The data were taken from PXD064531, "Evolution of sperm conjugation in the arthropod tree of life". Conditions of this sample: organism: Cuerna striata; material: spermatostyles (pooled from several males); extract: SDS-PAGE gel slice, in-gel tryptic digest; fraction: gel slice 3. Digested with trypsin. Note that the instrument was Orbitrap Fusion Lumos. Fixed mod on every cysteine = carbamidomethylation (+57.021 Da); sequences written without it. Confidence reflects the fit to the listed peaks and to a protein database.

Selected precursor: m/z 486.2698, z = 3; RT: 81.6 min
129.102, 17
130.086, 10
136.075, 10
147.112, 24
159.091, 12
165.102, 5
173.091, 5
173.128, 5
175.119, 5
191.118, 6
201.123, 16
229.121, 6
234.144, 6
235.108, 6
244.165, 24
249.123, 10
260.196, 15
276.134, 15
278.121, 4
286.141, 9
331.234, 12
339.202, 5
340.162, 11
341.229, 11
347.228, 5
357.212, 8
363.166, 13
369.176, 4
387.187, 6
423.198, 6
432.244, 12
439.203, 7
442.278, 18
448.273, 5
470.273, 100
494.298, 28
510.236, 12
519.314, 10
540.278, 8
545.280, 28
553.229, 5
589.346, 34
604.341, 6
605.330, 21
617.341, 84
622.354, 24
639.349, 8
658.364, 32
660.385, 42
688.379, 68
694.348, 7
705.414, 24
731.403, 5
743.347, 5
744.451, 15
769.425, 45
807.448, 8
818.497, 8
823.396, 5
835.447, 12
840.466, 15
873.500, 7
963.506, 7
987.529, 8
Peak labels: nothing assigned
Candidates: unassigned